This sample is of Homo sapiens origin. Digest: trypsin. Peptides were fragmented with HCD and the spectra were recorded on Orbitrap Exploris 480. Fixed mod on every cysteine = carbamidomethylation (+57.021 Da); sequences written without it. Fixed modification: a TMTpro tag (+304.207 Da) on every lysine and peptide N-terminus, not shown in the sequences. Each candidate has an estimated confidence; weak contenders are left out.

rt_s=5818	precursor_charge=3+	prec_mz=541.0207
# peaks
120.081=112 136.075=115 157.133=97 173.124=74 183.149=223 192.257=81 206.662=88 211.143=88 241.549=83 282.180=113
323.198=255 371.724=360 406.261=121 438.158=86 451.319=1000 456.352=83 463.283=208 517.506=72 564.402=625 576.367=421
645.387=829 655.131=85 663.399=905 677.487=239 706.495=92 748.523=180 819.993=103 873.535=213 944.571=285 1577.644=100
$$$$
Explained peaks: 183.15: int PL-CO, 211.14: int PL, 282.18: int PLA, 406.26: b(1), 451.32: y(1), 463.28: b(2), 564.40: y(2), 576.37: b(3), 645.39: b(4)-H2O, 663.40: b(4), 677.49: y(3), 748.52: y(4), 873.54: b(6), 944.57: b(7)
Putative peptide: TGISPLALIK (confidence 99%)
Modifications: only the fixed ones; Chemical formula: C63[13C]14H135N13[15N]4O19; Theoretical neutral mass: 1620.0471 Da; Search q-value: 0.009; From protein: Apolipoprotein B-100 (APOB, P04114); Position in protein: 220-229; Organism: Homo sapiens; Measured neutral mass: 1620.040 Da; Order not fixed by the main ion series: P5-L6